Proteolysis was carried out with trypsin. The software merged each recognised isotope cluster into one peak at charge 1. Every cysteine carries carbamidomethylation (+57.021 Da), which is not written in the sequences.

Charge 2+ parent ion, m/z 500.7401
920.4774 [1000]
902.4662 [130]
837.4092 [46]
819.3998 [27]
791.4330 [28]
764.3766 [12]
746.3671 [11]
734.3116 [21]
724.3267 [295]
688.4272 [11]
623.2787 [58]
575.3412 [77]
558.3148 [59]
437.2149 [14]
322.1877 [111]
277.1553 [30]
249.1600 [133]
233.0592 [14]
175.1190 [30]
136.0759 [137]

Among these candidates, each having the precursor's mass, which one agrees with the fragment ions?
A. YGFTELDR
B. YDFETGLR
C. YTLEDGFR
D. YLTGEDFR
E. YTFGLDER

Answer: D
Number of matched b and y ions: 2 for A, 2 for B, 4 for C, 7 for D and 2 for E.

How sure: 0.99
Assigned peaks:
136.0759: Y immonium
175.1190: y1+
249.1600: a2+
277.1553: b2+
322.1877: y2+
437.2149: y3+
623.2787: y5+
724.3267: y6+
819.3998: y7-H2O+
837.4092: y7+